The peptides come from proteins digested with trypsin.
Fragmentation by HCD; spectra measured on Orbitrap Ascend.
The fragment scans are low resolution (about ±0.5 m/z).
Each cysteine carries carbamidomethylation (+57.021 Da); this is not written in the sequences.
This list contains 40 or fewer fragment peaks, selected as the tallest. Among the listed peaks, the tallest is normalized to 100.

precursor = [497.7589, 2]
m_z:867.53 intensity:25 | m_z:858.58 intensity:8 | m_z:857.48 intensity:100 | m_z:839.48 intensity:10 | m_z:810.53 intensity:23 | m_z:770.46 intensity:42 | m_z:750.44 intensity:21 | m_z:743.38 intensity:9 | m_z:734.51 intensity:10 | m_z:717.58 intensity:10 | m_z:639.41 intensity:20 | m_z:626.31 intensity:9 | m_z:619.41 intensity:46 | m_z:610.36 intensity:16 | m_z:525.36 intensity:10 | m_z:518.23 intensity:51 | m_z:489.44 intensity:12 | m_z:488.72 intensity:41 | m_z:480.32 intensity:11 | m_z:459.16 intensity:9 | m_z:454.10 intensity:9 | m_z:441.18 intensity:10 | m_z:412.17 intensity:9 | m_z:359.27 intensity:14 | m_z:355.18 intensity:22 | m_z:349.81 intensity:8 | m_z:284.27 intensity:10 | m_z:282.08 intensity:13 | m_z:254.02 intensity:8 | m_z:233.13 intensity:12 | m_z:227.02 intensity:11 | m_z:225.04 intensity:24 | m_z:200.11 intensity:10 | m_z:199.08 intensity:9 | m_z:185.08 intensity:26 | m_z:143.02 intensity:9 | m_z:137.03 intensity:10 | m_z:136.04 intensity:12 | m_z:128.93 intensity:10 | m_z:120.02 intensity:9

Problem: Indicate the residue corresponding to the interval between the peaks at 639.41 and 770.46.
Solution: That is a gap of 131.05, so it matches methionine (M) (residue mass 131.04).

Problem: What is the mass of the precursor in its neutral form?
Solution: Computed: 993.503 Da. Method: (m/z − 1.00728) × 2.

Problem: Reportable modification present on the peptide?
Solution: Yes. Modification(s): a heavy SILAC label on R8.

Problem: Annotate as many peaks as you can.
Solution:
m/z 185.08: y1 +R[Label:13C(6)15N(4)]
m/z 412.17: y3 +LN
m/z 525.36: y4 +I
m/z 639.41: y5 +N
m/z 770.46: y6 +M
m/z 857.48: y7 +S
m/z 225.04: b2 +HS
m/z 810.53: b7
m/z 839.48: y7-H2O
m/z 488.72: precursor-H2O²⁺
m/z 858.58: y7+i

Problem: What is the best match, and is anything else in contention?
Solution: HSMNILNR[Label:13C(6)15N(4)] (99%)